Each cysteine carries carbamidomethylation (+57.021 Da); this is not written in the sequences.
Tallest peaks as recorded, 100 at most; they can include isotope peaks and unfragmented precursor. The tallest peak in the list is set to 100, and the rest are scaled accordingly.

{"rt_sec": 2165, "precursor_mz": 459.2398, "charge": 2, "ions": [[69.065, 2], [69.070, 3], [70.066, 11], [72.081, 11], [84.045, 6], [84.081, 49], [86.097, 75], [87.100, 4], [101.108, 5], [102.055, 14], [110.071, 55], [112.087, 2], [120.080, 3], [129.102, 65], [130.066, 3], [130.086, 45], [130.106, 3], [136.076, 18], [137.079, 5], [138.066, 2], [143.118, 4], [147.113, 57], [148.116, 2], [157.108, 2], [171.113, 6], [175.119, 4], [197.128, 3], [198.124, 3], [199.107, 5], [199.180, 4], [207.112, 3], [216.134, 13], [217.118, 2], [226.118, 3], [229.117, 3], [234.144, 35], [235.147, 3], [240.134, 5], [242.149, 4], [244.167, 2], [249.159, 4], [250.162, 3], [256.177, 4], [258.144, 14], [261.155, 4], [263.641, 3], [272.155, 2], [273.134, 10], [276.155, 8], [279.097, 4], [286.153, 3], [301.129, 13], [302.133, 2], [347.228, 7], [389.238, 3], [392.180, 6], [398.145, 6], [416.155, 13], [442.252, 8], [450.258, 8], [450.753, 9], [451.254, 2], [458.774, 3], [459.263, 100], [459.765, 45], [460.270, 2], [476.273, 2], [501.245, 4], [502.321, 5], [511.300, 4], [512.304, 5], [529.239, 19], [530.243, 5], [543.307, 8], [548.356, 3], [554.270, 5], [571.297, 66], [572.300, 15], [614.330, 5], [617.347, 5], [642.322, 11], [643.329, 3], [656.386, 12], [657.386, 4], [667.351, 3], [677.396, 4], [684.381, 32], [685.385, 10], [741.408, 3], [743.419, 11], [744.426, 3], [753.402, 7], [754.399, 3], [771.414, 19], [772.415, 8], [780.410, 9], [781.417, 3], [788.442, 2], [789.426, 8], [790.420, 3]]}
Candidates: {"HYDLLEK": "99%"}
Mods: none | Formula: C42H64N10O13 | Precursor error: -0.4 ppm | Bond coverage: 6 of 6 | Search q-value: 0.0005 | Source protein: Aconitate hydratase, mitochondrial (ACO2, Q99798) | Position in protein: 44-50 | Observed mass: 916.465 Da | Termini: one end was not made by the enzyme | Order not fixed by the main ion series: none
Fragment matches: immonium L/I = 86.10 | y1-H2O = 129.10 | y1 = 147.11 | immonium H = 110.07 | immonium K-NH3 = 84.08 | y1-NH3 = 130.09 | b4 = 529.24 | immonium Y = 136.08 | immonium E = 102.06 | y2-H2O = 258.14 | b3 = 416.16 | b2 = 301.13 | b5 = 642.32 | a2 = 273.13 | y6 = 780.41 | y2 = 276.16 | immonium E-H2O = 84.05 | b3-H2O = 398.15 | internal-YDL = 392.18 | y5 = 617.35 | immonium K = 101.11 | a5 = 614.33 | b4 isotope = 530.24 | y4 = 502.32 | immonium Y isotope = 137.08 | immonium L/I isotope = 87.10 | a4 = 501.25 | b5 isotope = 643.33 | y6 isotope = 781.42 | y1-H2O isotope = 130.11 | y3 = 389.24 | y1 isotope = 148.12 | b2 isotope = 302.13

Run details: Species sampled: Homo sapiens. Experimental condition: material: healthy skin; clinical group: healthy volunteer. The sample was digested using trypsin. Instrument and fragmentation method: Q Exactive, HCD.